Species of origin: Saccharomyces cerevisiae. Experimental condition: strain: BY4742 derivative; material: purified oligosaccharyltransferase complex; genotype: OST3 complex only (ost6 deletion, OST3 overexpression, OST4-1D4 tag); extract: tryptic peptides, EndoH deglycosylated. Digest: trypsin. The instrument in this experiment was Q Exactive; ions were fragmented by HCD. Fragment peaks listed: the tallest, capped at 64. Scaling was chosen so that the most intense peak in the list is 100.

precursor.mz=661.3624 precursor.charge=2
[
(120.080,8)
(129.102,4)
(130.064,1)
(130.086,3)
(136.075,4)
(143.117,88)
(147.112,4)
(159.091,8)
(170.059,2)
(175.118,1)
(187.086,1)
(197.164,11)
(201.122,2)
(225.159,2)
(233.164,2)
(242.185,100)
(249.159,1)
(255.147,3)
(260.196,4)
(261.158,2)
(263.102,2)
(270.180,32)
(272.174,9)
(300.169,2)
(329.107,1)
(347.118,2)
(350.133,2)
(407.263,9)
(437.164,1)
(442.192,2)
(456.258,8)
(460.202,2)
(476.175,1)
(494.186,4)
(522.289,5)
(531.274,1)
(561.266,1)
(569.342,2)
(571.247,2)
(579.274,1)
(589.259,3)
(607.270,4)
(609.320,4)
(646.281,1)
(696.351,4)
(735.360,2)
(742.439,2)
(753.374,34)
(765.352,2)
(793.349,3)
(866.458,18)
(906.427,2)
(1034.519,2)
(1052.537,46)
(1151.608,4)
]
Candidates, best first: {"[+57.0215]-LVWIGSSDFLK": "85%"}
Formula: C63H96N14O17
Intensity explained: 87%
Bonds covered: 10 of 10
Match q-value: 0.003
Protein: Dolichyl-diphosphooligosaccharide--protein glycosyltransferase subunit WBP1 (WBP1, P33767)
Marked peaks: 242.185 a2, 143.117 a1, 1052.537 y9, 753.374 y7, 270.180 b2, 866.458 y8, 272.174 internal WI-CO, 407.263 y3, 159.091 imm(W), 120.080 imm(F), 456.258 b3, 522.289 y4, 609.320 y5, 1151.608 y10, 260.196 y2, 129.102 y1-H2O, 696.351 y6, 147.112 y1, 130.086 y1-NH3, 300.169 internal WI, 233.164 internal FL-CO, 350.133 internal SDF, 569.342 b4, 735.360 y7-H2O, 261.158 internal FL, 263.102 internal DF, 1034.519 y9-H2O, 347.118 internal GSSD, 437.164 internal SSDF